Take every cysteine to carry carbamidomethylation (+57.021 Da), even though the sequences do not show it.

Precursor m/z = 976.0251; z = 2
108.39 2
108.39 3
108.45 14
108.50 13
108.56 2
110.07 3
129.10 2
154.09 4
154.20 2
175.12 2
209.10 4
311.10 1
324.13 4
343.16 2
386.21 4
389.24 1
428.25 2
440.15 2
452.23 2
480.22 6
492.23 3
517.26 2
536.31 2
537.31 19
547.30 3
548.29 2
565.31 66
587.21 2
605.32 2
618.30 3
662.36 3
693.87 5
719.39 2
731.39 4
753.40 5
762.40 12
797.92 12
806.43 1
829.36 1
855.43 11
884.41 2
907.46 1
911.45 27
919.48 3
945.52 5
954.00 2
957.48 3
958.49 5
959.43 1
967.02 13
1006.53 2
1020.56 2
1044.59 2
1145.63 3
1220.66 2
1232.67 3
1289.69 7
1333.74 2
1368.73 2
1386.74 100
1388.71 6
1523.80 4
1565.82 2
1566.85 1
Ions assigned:
y1	175.12
y4	386.21
y5	517.26
y6	618.30
y7	731.39
y9	945.52
y10	1044.59
y11	1145.63
y12	1232.67
y13	1289.69
y14	1386.74
y14 2+	693.87
y15	1523.80
y15 2+	762.40
y16 2+	797.92
y17 2+	855.43
y18 2+	919.48
b4	428.25
b5	565.31
b6	662.36
b9	907.46
b10	1006.53
b12	1220.66
b13	1333.74
b15	1565.82
y14-H2O	1368.73
y15-H2O 2+	753.40
b5-H2O	547.30
a5	537.31
p-H2O 2+	967.02
int. AH	209.10
int. DAH	324.13
int. PGST	343.16
imm. H	110.07
Peptide call: LKDAHPGSTVTILTMGPGR
Posterior probability: 0.99
Also possible: nothing close
Elemental formula: C84H143N25O26S; Monoisotopic mass: 1950.0357 Da; Precursor mass error: -0.0 ppm; Intensity explained: 73%; Backbone bonds with an ion: 15 of 18; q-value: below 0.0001; Precursor neutral mass: 1950.036 Da

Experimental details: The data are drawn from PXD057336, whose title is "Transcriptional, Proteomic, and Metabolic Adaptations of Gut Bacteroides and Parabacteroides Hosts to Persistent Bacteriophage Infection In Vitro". The protease here was trypsin. The instrument in this experiment was Orbitrap Exploris 480; ions were fragmented by HCD.